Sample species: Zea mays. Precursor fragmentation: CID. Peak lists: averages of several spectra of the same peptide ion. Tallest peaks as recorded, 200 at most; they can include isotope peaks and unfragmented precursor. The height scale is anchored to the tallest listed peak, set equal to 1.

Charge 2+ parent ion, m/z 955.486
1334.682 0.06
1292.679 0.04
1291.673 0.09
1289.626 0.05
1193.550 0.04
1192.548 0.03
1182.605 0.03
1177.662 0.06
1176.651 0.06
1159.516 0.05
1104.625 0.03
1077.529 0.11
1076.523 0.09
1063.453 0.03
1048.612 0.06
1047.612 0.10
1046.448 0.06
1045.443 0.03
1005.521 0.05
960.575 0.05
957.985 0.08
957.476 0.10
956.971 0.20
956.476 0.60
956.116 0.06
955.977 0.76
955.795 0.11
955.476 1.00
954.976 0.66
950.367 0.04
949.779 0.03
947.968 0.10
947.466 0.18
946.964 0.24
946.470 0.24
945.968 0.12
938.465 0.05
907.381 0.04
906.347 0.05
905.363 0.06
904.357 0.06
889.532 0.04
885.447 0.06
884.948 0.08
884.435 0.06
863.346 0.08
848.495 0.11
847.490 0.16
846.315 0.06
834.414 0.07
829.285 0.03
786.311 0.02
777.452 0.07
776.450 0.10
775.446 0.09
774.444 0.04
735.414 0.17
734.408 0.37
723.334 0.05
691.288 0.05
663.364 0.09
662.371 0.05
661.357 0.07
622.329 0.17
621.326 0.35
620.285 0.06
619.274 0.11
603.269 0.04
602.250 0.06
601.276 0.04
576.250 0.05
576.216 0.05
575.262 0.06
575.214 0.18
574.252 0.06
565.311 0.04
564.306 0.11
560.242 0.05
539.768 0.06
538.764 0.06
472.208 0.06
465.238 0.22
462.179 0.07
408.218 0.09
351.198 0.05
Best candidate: AATNNFDESLILGVGGFGK [99%]
Mods: none | Monoisotopic mass: 1908.9581 Da | Backbone bonds with an ion: 13 of 18
What each peak is: 955.48 [precursor^2+], 955.98 [precursor^2+ isotope], 956.48 [precursor^2+ 2nd isotope], 734.41 [y_8], 621.33 [y_7], 946.47 [precursor-H2O^2+], 946.96 [precursor-H2O^2+ isotope], 465.24 [y_5], 956.97 [precursor^2+ 3rd isotope], 947.47 [precursor-H2O^2+ 2nd isotope], 622.33 [y_7 isotope], 735.41 [y_8 isotope], 847.49 [y_9], 848.50 [y_9 isotope], 564.31 [y_6], 619.27 [b_6], 947.97 [precursor-H2O^2+ 3rd isotope], 1047.61 [y_11], 1291.67 [y_13], 408.22 [y_4], 884.95 [y_17^2+ isotope], 863.35 [b_8], 884.44 [y_17^2+], 885.45 [y_17^2+ 2nd isotope], 846.32 [b_8-NH3], 602.25 [b_6-NH3], 1177.66 [y_12 isotope], 472.21 [b_5], 1048.61 [y_11 isotope], 1176.65 [y_12], 620.29 [b_6 isotope], 960.58 [y_10], 1289.63 [b_12], 351.20 [y_3], 1159.52 [b_11-NH3], 1292.68 [y_13 isotope], 950.37 [b_9], 565.31 [y_6 isotope], 1045.44 [b_10-H2O], 1063.45 [b_10]